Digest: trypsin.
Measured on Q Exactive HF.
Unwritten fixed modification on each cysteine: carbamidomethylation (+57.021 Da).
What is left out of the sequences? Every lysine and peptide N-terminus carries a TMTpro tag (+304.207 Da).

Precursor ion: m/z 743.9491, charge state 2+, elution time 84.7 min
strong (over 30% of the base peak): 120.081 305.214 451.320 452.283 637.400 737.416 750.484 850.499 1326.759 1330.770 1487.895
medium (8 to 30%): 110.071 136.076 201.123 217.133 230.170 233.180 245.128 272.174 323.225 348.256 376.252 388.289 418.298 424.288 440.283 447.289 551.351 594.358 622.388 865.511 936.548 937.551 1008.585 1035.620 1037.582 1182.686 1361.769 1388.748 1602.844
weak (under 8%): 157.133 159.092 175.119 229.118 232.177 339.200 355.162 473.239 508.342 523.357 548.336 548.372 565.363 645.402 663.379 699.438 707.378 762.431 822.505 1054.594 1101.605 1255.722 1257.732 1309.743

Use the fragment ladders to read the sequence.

The 2+ precursor at m/z 743.9491 corresponds to a neutral mass of 1485.884 Da.

The y series is read from the C-terminus and starts from water plus a proton (19.018):
y1 451.320: +432.302 = K(+304.21)
y2 637.400: +186.080 = W
y3 750.484: +113.084 = L/I
y4 865.511: +115.027 = D
y5 936.548: +71.037 = A
y6 1035.620: +99.072 = V
From the final y ion to the full peptide (MH+): 451.27 = F with the terminal +304.21

Reading from the N-terminal end, the b series starts at a proton (1.007):
b1 452.283: +451.276 = F with the terminal +304.21
b2 551.351: +99.068 = V
b3 622.388: +71.037 = A
b4 737.416: +115.028 = D
b5 850.499: +113.083 = L/I
The last b ion falls 618.38 short of MH+ minus water, which corresponds to maybe K(+304.21) + W; order not shown

It matches FVADLWK, which is 1485.884 Da by calculation. The steps do not tell L from I, so the letters chosen there are not shown by the ladders.

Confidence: very high
Fragment assignments: 737.416 -> b4; 451.320 -> y1; 452.283 -> b1; 850.499 -> b5; 120.081 -> imm(F); 750.484 -> y3; 637.400 -> y2; 305.214 -> whole tag; 551.351 -> b2; 622.388 -> b3; 865.511 -> y4; 1035.620 -> y6; 424.288 -> a1; 936.548 -> y5; 159.092 -> imm(W); 822.505 -> a5; 523.357 -> a2